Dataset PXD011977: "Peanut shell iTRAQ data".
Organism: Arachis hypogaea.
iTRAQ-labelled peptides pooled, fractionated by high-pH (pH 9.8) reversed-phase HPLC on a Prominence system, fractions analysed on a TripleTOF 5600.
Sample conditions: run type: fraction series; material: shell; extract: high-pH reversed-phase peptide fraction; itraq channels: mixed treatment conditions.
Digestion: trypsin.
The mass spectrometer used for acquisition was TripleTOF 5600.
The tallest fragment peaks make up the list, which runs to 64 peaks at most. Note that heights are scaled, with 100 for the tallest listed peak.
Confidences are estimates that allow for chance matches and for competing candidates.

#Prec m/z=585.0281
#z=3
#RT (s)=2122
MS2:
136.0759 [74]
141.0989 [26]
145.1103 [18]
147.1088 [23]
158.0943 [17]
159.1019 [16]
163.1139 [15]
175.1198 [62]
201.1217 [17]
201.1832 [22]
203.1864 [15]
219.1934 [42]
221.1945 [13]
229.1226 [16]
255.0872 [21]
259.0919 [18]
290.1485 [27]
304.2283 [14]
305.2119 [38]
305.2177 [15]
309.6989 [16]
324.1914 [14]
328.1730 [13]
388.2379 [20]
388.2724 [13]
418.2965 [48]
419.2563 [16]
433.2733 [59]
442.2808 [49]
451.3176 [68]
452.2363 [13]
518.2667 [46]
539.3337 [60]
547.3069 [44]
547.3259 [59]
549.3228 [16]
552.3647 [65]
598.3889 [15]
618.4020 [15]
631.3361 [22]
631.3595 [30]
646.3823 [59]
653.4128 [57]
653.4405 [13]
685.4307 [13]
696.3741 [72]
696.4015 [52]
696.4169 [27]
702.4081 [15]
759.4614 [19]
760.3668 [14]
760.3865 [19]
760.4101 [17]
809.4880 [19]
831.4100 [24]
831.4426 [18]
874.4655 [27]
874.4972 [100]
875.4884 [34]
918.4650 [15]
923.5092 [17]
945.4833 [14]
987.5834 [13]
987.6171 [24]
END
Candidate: [iTRAQ8plex]-QNVLDLLTTK[iTRAQ8plex] - very strong
Elemental formula: C64[13C]14H137N19[15N]2O23
Mass error: +1.0 ppm
Bonds covered: 9 of 9
Precursor neutral mass: 1752.062 Da
Peak identities: 451.32 [y1] | 552.36 [y2] | 653.41 [y3] | 433.27 [b1] | 547.31 [b2] | 646.38 [b3] | 759.46 [b4] | 874.50 [b5] | 987.58 [b6] | 305.21 [whole tag]